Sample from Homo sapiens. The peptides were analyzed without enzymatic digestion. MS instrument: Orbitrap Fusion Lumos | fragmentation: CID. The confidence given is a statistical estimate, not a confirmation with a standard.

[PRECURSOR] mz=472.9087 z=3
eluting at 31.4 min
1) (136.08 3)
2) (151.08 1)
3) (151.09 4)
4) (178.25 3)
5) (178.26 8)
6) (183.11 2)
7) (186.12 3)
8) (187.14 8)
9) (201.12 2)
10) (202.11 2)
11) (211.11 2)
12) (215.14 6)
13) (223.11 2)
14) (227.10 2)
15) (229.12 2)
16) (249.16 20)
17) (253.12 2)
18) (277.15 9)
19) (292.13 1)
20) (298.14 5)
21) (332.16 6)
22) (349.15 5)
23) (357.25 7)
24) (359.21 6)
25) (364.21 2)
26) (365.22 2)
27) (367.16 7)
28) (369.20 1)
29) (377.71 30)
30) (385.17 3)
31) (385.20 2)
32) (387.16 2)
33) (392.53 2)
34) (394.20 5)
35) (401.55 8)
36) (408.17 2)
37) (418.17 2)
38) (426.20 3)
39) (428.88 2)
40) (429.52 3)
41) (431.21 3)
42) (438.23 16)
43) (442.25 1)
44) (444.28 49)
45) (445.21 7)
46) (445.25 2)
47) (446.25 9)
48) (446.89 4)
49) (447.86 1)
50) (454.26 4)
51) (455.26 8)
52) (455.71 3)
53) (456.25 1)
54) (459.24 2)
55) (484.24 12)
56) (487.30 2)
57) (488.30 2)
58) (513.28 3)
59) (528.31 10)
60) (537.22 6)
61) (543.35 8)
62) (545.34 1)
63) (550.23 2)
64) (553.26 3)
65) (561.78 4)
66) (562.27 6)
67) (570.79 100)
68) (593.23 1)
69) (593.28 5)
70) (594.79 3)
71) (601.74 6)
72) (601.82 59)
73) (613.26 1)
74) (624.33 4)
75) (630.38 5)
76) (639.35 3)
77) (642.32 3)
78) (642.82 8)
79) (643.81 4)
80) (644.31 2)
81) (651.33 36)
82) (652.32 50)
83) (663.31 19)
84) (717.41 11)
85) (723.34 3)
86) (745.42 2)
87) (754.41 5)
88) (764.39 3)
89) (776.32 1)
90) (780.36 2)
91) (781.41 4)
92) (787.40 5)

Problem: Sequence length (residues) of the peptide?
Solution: Peptide length = 12 residues.

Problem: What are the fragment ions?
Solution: 570.79 is y10++ | 652.32 is y11++ | 651.33 is b11++ | 377.71 is y7++ | 249.16 is a2 | 663.31 is b5 | 528.31 is y5 | 277.15 is b2 | 642.82 is b11-NH3++ | 445.21 is b7++ | 562.27 is y10-NH3++ | 332.16 is b5++ | 754.41 is y7 | 561.78 is y10-H2O++ | 513.28 is y9++ | 642.32 is b11-H2O++ | 639.35 is y6-H2O | 186.12 is internal-GK | 136.08 is imm Y | 550.23 is internal-YDRD | 227.10 is y2-NH3 | 387.16 is internal-DRD | 369.20 is y7-NH3++

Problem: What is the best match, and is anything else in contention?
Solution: IYDRDPEGKVQP
Estimated probability: 0.99
Also possible: nothing close

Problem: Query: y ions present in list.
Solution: y5, y7, y9, y10 and y11.